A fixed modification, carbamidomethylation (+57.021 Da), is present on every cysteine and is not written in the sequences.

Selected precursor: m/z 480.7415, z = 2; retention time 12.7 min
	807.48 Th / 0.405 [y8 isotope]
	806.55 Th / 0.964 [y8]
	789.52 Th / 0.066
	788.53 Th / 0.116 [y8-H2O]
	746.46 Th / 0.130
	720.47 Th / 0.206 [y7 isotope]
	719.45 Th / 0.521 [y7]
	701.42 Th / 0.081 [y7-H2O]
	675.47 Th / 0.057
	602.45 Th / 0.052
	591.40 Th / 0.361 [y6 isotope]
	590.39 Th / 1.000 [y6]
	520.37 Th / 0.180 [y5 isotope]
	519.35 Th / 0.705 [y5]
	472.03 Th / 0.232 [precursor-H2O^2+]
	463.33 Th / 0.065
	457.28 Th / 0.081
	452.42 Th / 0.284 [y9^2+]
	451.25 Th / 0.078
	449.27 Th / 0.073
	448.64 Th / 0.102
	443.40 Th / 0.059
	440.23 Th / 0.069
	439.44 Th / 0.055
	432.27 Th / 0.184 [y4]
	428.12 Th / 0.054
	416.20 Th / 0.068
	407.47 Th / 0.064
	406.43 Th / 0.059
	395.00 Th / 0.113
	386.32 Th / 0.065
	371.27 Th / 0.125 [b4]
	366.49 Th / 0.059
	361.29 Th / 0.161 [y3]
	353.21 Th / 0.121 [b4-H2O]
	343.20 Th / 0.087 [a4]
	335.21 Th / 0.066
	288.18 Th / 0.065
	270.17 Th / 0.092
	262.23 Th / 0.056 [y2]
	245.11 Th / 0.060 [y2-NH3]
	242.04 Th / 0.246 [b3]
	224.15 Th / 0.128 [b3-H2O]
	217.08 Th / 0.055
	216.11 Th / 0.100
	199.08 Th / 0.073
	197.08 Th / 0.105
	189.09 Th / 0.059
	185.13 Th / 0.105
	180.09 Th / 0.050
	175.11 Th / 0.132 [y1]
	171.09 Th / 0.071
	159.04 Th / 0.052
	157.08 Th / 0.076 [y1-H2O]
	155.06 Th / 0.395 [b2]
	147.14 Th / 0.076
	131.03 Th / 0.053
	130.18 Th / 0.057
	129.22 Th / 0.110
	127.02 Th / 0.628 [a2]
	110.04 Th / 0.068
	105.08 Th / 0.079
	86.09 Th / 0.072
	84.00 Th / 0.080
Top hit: GPSEASAVSR (confident, 99%)
Chemical formula: C38H65N13O16 | Precursor mass error: +1.3 ppm | Intensity explained: 72% | Source protein: Uncharacterized protein (TGME49_250820, A0A125YIE5) | Protein positions: 971-980 | Neutral mass: 959.468 Da | Order not shown by the fragments: none

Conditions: Source organism: Toxoplasma gondii. The protein sample was treated with trypsin for digestion. Acquisition was done on Orbitrap Eclipse. Low-resolution MS/MS; allow 0.5 m/z on fragment masses.